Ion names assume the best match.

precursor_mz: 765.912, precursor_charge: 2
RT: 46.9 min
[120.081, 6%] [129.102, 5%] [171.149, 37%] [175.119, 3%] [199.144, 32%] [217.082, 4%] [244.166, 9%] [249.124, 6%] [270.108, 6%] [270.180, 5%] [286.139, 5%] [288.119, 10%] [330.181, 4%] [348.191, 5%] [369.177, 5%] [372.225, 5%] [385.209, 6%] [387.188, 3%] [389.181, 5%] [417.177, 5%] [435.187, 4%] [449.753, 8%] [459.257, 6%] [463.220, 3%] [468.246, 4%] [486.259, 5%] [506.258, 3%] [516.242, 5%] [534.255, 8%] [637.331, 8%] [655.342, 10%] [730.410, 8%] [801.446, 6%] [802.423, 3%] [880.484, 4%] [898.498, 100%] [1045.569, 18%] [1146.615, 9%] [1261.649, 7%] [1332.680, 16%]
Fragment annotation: y2 +PK 244.17, y4 +GA 372.23, y5 +S 459.26, y8 +GTL 730.41, y9 +A 801.45, y10 +P 898.50, y10^2+ 449.75, y11 +F 1045.57, y12 +T 1146.62, y13 +D 1261.65, y14 +A 1332.68, b2 +VV 199.14, b3 +A 270.18, b4 +D 385.21, b5 +T 486.26, y1-18 129.10, y10-18 880.48, b5-18 468.25, a2 171.15, internal DT 217.08, internal TF 249.12, internal ADT-18 270.11, internal VAD 286.14, internal ADT 288.12, internal VADT 387.19, internal ADTF 435.19, imm(F) 120.08
Proposed peptide: VVADTFPAGTLSGAPK (very strong, 99%)
Formula: C69H111N17O22
Explained intensity: 83%
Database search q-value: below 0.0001
Observed mass: 1529.809 Da
Order not fixed by the main ion series: G9-L11, G13-A14, P15-K16

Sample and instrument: The origin of the sample is Maribacter sp. MAR_2009_72. Experimental condition: strain: MAR_2009_72 (DSM 29384); material: cells; medium: HaHa_100V with 0.3 g/L casamino acids; treatment: galactose; dose: 2 g/L; time: harvest at OD600 0.25. Peptides were generated by digestion with trypsin. Spectra were recorded on Q Exactive HF using HCD fragmentation.